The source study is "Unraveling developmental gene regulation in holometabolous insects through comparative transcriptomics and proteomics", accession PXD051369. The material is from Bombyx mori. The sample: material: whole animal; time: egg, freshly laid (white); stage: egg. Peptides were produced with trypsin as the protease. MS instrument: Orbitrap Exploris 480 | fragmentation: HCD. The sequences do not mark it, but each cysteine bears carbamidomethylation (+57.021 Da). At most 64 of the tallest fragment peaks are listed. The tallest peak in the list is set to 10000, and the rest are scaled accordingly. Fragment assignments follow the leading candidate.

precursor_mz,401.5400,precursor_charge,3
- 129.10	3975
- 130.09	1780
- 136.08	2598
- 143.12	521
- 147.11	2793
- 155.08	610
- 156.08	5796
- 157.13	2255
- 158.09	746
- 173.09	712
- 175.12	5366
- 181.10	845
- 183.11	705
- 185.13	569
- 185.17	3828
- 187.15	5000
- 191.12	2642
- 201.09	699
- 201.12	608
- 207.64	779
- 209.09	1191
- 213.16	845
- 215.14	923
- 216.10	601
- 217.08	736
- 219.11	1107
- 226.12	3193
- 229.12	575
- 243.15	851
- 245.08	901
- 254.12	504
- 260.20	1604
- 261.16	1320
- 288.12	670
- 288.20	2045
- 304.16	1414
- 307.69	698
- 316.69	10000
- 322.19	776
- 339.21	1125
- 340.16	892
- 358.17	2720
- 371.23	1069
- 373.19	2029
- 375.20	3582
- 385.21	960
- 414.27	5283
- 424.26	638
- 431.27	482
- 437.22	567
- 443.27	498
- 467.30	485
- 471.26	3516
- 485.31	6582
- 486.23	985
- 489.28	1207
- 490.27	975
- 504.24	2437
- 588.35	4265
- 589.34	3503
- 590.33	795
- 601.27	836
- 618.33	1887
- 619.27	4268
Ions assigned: 175.12 = y(1) +R, 304.16 = y(2) +E, 375.20 = y(3) +A, 504.24 = y(4) +E, 619.27 = y(5) +D, 243.15 = b(2) +NK, 358.17 = b(3) +D, 471.26 = b(4) +I, 158.09 = y(1)-17, 226.12 = b(2)-17, 340.16 = b(3)-18, 443.27 = a(4)
Match: NKDILDEAER
Confidence in the match: almost certain, 99%
PTMs: none | Mass error: +3.6 ppm | Backbone bonds with an ion: 8 of 9 | Order taken from the database: N1-K2